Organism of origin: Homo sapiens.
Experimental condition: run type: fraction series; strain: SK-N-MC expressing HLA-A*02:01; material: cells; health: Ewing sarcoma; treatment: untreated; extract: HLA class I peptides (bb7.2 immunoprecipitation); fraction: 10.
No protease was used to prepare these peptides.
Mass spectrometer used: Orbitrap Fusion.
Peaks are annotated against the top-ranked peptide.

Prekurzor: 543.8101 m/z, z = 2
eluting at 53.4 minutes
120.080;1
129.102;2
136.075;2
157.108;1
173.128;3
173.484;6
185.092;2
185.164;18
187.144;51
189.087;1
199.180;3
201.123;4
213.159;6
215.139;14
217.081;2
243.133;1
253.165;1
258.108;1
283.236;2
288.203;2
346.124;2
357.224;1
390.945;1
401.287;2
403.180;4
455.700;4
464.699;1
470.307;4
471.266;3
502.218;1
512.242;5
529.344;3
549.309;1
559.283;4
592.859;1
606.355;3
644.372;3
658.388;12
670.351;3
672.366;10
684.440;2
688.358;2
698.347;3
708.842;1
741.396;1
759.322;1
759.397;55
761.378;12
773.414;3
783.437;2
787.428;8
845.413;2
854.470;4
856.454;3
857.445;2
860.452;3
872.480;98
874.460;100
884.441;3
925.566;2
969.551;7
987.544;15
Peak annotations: y7 = 874.46; a2 = 185.16; y8 = 987.54; y5 = 658.39; y6 = 787.43; b2 = 213.16; y7-H2O = 856.45; y4 = 529.34; y2 = 288.20; y3 = 401.29; internal-SEE = 346.12
Ranked matches:
1. VLSEEQIRL - very high
Modified residues: none | Formula: C47H83N13O16 | Error: -2.2 ppm | Share of listed intensity explained: 33% | Bonds covered: 7 of 8 | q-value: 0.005 | From protein: Oxysterols receptor LXR-alpha (NR1H3, Q13133) | Position in protein: 168-176 | Residues whose order the peaks leave open: R8-L9